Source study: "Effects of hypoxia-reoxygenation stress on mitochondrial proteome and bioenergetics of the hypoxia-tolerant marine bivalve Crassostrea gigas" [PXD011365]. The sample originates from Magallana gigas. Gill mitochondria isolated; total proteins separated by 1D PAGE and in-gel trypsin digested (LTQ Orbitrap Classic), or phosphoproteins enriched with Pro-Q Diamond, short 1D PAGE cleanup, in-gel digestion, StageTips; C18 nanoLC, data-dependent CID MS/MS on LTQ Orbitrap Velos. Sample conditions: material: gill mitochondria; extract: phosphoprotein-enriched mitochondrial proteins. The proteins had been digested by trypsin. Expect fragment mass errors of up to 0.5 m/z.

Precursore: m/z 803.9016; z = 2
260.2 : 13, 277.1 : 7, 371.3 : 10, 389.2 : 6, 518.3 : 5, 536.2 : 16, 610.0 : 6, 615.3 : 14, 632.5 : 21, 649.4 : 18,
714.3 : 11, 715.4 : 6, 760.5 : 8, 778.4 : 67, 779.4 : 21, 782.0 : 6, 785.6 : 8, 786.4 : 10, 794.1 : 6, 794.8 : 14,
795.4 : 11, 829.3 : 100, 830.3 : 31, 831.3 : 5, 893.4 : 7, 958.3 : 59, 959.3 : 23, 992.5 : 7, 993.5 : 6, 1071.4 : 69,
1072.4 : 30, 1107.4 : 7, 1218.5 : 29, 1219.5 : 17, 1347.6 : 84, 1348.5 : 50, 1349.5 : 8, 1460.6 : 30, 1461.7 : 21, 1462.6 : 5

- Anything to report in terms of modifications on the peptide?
  Yes. On the peptide: acetylation on the N-terminus.

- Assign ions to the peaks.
  y2 (260.2), y3-H2O (371.3), y3 (389.2), y4-H2O (518.3), y4 (536.2), b10++ (610.0), b5 (615.3), y10++ (632.5), y5 (649.4), b6 (714.3), b6 isotope (715.4), y6-H2O (760.5), y6 (778.4), y6 isotope (779.4), p-H2O++ (794.8), b7 (829.3), b7 isotope (830.3), y7 (893.4), b8 (958.3), b8 isotope (959.3), y8 (992.5), b9 (1071.4), b9 isotope (1072.4), y9 (1107.4), b10 (1218.5), b10 isotope (1219.5), b11 (1347.6), b11 isotope (1348.5), b12 (1460.6), b12 isotope (1461.7)

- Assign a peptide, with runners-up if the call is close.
    [Acetyl]-ATERDVDELFEIK (confident, 99%)

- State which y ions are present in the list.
  y2, y3, y4, y5, y6, y7, y8, y9 and y10.

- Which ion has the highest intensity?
  The signal at m/z 829.3 is annotated b7: the first 7 residues (ATERDVD), charge 1+.

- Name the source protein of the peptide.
  Coatomer subunit epsilon (A0A8W8HRP2), residues 2 to 14.